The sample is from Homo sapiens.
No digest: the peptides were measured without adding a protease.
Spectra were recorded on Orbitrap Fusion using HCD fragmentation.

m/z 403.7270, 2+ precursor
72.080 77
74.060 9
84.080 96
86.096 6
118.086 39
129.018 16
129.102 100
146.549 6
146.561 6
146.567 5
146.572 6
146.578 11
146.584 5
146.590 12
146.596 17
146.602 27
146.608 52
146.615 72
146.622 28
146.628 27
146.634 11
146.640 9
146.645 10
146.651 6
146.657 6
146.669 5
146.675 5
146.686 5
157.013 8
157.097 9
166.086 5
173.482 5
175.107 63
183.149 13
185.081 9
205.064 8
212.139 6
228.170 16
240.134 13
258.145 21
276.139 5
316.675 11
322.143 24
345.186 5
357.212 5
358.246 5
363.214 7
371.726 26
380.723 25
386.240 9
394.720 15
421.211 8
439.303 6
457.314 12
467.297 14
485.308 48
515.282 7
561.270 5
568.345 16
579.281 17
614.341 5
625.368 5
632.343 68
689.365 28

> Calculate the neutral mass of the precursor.
The m/z less the proton mass (1.00728), all multiplied by 2, is 805.439 Da.

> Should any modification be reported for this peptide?
Yep: oxidation on M6.

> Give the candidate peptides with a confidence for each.
KVGTVM(ox)GV
Conf.: near certain

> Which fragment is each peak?
72.080 → imm(V)
74.060 → imm(T)
84.080 → imm(K-NH3)
118.086 → y1
157.097 → y2-H2O
175.107 → y2
228.170 → b2
258.145 → y3-CH4SO
316.675 → b6++
322.143 → y3
345.186 → b7++
357.212 → y4-CH4SO
358.246 → a4
371.726 → parent-CH4SO++
386.240 → b4
394.720 → parent-H2O++
421.211 → y4
457.314 → a5
467.297 → b5-H2O
485.308 → b5
515.282 → y6-CH4SO
561.270 → y6-H2O
568.345 → b6-CH4SO
579.281 → y6
625.368 → b7-CH4SO
632.343 → b6
689.365 → b7